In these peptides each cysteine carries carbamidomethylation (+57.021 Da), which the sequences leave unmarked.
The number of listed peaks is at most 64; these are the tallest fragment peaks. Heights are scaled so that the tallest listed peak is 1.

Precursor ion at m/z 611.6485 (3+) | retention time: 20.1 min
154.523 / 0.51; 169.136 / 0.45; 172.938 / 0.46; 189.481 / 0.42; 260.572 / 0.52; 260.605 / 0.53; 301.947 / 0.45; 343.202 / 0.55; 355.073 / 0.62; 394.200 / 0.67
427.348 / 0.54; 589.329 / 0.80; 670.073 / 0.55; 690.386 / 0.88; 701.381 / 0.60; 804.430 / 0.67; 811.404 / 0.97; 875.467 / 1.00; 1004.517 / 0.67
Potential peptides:
- KTLQTEQEANTEGQKK (0.90)
Monoisotopic mass: 1831.9276 Da
Matched intensity: 49%
Bond coverage: 6 of 15
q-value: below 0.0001
Protein match: A-kinase anchor protein 9 (AKAP9, Q99996)
Residues whose order the peaks leave open: K1-E6, E12-K16
Peak labels:
154.523 / 0.51 = n/a; 169.136 / 0.45 = n/a; 172.938 / 0.46 = n/a; 189.481 / 0.42 = n/a; 260.572 / 0.52 = n/a; 260.605 / 0.53 = n/a; 301.947 / 0.45 = n/a; 343.202 / 0.55 = int(TLQ); 355.073 / 0.62 = n/a; 394.200 / 0.67 = y7-NH3^2+
427.348 / 0.54 = n/a; 589.329 / 0.80 = y5; 670.073 / 0.55 = n/a; 690.386 / 0.88 = y6; 701.381 / 0.60 = b6; 804.430 / 0.67 = y7; 811.404 / 0.97 = n/a; 875.467 / 1.00 = y8; 1004.517 / 0.67 = y9

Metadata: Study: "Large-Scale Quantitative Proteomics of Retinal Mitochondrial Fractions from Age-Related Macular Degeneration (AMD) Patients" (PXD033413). Organism(s): Homo sapiens. Experimental condition: material: retinal pigment epithelium, organelle-enriched fraction; clinical group: early AMD (Minnesota Grading System stage 2). Proteolytic enzyme: trypsin. Acquisition instrument: Orbitrap Fusion Lumos.